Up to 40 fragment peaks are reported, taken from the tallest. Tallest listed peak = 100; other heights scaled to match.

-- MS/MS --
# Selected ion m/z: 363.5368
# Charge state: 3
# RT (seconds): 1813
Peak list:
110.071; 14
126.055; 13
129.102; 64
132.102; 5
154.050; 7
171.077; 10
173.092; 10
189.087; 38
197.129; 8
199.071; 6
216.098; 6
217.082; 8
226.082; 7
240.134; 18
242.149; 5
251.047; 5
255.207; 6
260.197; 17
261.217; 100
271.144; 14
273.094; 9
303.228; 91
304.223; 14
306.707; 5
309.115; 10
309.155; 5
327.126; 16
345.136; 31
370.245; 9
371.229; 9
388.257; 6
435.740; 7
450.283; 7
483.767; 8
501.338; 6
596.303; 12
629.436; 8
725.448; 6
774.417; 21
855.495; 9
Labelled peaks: y1 (132.102), y2 (260.197), y3 (388.257), y4 (501.338), y5 (629.436), b2 (217.082), y3-H2O (370.245), y3-NH3 (371.229), y5-NH3 2+ (306.707), y7-NH3 (855.495), b2-H2O (199.071), a2 (189.087)
Top candidate: SENEKLQKL (0.99)
Mods: none
Formula: C46H81N13O17
Theoretical neutral mass: 1087.5873 Da
Mass error: +1.1 ppm
Share of listed intensity explained: 19%
Cleavages seen: 6 of 8
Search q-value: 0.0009
Source protein: Apoptosis-stimulating of p53 protein 1 (PPP1R13B, Q96KQ4)
Residues: 171-179

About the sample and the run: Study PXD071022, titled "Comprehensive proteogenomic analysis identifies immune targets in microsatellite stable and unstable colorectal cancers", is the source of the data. Sample organism: Homo sapiens. Enzyme: none (no digestion step). Source instrument: Orbitrap Ascend.